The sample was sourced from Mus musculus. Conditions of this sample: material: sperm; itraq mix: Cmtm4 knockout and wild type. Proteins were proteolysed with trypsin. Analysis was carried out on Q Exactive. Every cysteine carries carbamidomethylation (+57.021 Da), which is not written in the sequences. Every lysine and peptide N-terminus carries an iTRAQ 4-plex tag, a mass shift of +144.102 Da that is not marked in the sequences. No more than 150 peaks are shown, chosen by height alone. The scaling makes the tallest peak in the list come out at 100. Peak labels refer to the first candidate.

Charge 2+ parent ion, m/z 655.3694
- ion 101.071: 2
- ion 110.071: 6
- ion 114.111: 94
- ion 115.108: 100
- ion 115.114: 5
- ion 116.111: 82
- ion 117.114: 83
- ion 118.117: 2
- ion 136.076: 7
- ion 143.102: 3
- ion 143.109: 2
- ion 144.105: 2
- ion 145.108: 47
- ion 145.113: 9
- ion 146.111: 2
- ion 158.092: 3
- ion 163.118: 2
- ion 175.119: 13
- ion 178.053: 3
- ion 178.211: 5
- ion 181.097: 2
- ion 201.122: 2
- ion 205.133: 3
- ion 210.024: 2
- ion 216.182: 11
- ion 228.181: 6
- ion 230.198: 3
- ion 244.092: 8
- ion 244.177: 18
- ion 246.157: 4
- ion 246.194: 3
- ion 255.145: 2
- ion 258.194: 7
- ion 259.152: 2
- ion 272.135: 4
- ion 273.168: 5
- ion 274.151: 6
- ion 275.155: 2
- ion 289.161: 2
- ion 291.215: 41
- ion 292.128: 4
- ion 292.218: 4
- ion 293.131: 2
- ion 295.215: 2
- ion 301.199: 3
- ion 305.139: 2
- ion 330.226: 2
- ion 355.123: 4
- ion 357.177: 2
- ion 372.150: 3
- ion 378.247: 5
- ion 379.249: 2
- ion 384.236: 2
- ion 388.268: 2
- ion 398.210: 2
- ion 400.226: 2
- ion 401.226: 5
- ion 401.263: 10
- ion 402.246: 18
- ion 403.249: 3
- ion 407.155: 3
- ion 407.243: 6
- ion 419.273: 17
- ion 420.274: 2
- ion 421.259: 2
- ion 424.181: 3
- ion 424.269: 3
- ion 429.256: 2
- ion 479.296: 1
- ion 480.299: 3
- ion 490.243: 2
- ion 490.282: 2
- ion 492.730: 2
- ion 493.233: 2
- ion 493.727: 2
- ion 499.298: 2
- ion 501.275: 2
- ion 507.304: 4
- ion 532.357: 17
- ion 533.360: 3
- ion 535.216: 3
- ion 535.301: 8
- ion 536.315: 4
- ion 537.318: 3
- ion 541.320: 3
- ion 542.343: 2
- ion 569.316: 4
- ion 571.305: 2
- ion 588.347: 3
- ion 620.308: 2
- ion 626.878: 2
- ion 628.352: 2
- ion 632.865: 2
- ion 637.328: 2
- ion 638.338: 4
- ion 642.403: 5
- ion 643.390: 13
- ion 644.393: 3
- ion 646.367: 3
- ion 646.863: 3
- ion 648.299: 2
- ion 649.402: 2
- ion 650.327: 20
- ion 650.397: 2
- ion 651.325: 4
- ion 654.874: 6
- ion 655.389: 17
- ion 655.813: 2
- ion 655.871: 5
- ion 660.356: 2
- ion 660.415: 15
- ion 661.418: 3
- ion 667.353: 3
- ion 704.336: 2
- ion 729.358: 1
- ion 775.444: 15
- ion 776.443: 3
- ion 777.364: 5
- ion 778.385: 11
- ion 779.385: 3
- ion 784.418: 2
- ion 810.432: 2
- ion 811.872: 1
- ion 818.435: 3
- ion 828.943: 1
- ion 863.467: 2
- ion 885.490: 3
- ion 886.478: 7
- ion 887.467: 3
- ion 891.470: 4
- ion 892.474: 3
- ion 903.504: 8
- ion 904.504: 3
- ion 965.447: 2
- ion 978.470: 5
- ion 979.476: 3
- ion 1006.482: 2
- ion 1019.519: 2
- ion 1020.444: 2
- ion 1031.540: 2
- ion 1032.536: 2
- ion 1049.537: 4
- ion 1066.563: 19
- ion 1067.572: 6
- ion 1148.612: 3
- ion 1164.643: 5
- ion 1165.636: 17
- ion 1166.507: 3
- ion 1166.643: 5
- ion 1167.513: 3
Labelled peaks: 291.215: y1 +K | 419.273: y2 +Q | 532.357: y3 +L | 660.415: y4 +Q | 775.444: y5 +D | 903.504: y6 +Q | 1066.563: y7 +Y | 244.177: b1 +V | 407.243: b2 +Y | 535.301: b3 +Q | 650.327: b4 +D | 778.385: b5 +Q | 891.470: b6 +L | 1019.519: b7 +Q | 401.263: y2-H2O | 402.246: y2-NH3 | 642.403: y4-H2O | 643.390: y4-NH3 | 885.490: y6-H2O | 886.478: y6-NH3 | 1049.537: y7-NH3 | 216.182: a1 | 507.304: a3 | 646.367: precursor-H2O++ | 244.092: internal QD | 292.128: internal YQ | 357.177: internal DQL | 372.150: internal QDQ | 407.155: internal YQD | 535.216: internal YQDQ | 101.071: imm(Q) | 136.076: imm(Y) | 145.108: tag ion | 114.111: tag reporter | 115.108: tag reporter | 115.114: tag reporter | 116.111: tag reporter | 117.114: tag reporter | 118.117: tag reporter 13C | 146.111: tag ion 13C | 292.218: y1 13C | 293.131: internal YQ 13C | 403.249: y2-NH3 13C | 420.274: y2 13C | 533.360: y3 13C | 644.393: y4-NH3 13C | 646.863: precursor-H2O++ 13C | 651.325: b4 13C | 661.418: y4 13C | 776.443: y5 13C | 779.385: b5 13C | 892.474: b6 13C | 904.504: y6 13C | 1067.572: y7 13C
Match: VYQDQLQK
Certainty: very high, 99%
Close rivals: none
Mods: only the fixed ones; Formula: C53[13C]6H96N14[15N]2O17; Cleavages seen: 7 of 7; Protein: Torsin-1B (Tor1b, Q9ER41); Stretches of unproven order: none